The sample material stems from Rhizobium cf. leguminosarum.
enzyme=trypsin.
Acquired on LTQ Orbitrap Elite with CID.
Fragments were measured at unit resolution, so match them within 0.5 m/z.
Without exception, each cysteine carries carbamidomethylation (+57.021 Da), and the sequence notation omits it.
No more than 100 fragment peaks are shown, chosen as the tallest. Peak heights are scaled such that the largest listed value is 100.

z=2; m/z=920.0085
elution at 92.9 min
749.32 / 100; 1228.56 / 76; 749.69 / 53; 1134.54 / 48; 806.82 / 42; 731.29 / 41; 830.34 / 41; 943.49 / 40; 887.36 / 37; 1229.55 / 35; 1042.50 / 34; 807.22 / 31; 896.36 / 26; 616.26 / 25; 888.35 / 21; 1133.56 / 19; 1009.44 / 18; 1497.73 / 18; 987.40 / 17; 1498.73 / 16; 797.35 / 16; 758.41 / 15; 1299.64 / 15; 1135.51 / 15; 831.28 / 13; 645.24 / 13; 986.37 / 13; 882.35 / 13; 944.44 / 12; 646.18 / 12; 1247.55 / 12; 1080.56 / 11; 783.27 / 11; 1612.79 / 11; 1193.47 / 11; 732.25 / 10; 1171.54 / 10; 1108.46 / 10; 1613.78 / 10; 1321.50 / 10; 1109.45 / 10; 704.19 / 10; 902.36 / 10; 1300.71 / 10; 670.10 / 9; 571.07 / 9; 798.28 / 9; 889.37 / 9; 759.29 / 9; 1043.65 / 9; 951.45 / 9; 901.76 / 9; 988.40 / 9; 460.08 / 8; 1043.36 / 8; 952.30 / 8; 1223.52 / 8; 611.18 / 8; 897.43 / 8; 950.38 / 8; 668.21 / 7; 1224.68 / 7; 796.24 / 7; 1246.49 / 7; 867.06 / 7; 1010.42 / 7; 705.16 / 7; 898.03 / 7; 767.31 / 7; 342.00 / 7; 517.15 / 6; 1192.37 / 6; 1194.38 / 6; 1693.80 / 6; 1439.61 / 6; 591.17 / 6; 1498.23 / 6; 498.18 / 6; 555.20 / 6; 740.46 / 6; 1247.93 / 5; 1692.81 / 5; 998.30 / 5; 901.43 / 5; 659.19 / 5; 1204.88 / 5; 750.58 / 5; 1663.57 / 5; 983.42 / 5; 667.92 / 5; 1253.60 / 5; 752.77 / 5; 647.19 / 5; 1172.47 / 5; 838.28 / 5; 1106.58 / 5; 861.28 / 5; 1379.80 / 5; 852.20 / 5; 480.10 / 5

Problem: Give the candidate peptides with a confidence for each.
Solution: LIDPTAGEVLVDGVDVVK - 0.99

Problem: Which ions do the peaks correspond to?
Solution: 342.00 b3 | 460.08 y4 | 611.18 b6 | 616.26 y6 | 668.21 b7 | 731.29 y7 | 732.25 y7 13C | 749.32 y15++ | 797.35 b8 | 798.28 b8 13C | 806.82 y16++ | 830.34 y8 | 831.28 y8 13C | 896.36 b9 | 897.43 b9 13C | 943.49 y9 | 944.44 y9 13C | 1009.44 b10 | 1010.42 b10 13C | 1042.50 y10 | 1043.36 y10 13C | 1080.56 a11 | 1108.46 b11 | 1171.54 y11 | 1172.47 y11 13C | 1223.52 b12 | 1224.68 b12 13C | 1228.56 y12 | 1229.55 y12 13C | 1299.64 y13 | 1300.71 y13 13C | 1497.73 y15 | 1612.79 y16 | 1613.78 y16 13C | 1692.81 b17 | 1693.80 b17 13C